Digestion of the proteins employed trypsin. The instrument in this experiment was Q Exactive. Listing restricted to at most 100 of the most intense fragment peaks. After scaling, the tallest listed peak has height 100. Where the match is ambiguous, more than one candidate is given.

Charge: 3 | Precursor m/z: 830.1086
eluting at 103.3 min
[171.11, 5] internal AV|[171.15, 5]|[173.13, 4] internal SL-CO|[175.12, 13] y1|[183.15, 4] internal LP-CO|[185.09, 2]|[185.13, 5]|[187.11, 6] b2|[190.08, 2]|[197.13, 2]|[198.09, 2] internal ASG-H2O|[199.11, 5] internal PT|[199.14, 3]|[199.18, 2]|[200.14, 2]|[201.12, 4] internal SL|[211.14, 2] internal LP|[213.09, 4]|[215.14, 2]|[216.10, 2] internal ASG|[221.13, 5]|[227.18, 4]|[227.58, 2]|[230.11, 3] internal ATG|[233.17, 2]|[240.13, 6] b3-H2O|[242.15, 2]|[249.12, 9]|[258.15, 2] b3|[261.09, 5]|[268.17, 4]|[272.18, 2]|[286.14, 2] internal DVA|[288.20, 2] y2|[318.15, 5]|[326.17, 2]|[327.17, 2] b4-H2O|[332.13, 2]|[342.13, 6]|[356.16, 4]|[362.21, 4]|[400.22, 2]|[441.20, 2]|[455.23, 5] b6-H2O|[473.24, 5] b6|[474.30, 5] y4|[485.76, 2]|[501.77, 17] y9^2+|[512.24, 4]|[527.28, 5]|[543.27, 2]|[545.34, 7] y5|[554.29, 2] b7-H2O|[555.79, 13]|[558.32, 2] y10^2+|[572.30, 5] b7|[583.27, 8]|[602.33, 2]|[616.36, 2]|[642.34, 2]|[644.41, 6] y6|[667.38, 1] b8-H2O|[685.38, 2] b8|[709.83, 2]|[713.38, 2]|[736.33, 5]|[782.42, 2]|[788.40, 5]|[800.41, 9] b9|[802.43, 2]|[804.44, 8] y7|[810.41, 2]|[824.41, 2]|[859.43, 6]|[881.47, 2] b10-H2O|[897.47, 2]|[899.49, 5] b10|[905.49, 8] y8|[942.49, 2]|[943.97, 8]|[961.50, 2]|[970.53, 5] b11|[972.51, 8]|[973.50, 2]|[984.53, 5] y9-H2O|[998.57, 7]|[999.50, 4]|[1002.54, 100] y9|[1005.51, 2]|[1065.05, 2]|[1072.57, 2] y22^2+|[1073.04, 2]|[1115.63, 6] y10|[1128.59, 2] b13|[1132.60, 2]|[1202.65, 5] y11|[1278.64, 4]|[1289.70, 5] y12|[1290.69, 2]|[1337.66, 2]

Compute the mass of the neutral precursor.
Using (m/z − 1.00728) × 3, the mass is 2487.304 Da.

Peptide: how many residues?
Peptide length = 26 residues.

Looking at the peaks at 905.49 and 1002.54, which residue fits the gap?
It works out to 97.05, which fits proline (P) (residue mass 97.05).

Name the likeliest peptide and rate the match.
VSASGAVLDVATGASSLPTC[Carbamidomethyl]VASVLR, 99%

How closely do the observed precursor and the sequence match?
The calculated m/z is 830.1074, so the error is +1.5 ppm.

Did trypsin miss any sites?
Zero missed sites.

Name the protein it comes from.
Macroglobulin domain-containing protein (MXAN_0812, Q1DE48), residues 528 to 553.

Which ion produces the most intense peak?
You are looking at y9 at m/z 1002.54, which corresponds to the last 9 residues (PTCVASVLR), charge 1+.